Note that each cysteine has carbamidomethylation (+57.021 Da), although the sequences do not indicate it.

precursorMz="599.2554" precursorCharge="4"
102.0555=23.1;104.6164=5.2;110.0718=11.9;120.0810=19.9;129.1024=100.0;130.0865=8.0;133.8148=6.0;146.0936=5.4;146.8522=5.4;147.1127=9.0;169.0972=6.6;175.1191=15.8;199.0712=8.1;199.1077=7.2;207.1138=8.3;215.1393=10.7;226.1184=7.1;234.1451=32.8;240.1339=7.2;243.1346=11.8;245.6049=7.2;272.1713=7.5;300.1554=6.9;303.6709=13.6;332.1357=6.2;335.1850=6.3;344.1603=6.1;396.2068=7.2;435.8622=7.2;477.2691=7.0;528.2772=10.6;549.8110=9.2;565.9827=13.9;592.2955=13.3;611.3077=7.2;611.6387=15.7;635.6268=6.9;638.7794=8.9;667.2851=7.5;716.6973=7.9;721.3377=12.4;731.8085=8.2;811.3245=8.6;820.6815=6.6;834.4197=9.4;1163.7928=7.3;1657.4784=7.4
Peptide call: no reliable match

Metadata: Sample origin: Homo sapiens. Sample conditions: material: cultured cells (cell line). Instrument: Q Exactive HF.